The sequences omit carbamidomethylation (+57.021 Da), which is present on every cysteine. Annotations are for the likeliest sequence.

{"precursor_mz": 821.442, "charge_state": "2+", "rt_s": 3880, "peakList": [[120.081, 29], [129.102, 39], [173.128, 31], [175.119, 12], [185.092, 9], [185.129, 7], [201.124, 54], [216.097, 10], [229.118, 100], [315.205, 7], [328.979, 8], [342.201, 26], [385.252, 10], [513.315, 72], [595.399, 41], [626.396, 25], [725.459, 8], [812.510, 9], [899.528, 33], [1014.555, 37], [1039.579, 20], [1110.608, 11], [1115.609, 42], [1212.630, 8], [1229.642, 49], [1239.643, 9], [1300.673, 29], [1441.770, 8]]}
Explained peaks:
175.119 y1
513.315 y5
626.396 y6
725.459 y7
812.510 y8
899.528 y9
1014.555 y10
1115.609 y11
1229.642 y12
1300.673 y13
229.118 b2
342.201 b3
1212.630 y12-NH3
201.124 a2
185.129 internal LA
216.097 internal NT
Top hit: VELANTDSSVLPAGIR, probability 0.99
Mods: none; Formula: C70H120N20O25; Monoisotopic mass: 1640.8733 Da; Intensity explained: 70%; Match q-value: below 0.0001; Observed mass: 1640.869 Da; Residues the ladder does not order: V1-E2, P12-I15

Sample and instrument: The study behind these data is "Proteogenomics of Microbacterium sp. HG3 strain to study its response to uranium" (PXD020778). Source organism: Microbacterium sp. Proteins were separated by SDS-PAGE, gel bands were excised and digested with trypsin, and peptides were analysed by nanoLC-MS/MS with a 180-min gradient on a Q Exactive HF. Experimental condition: strain: HG3. Digested with trypsin. For these measurements the instrument was Q Exactive HF.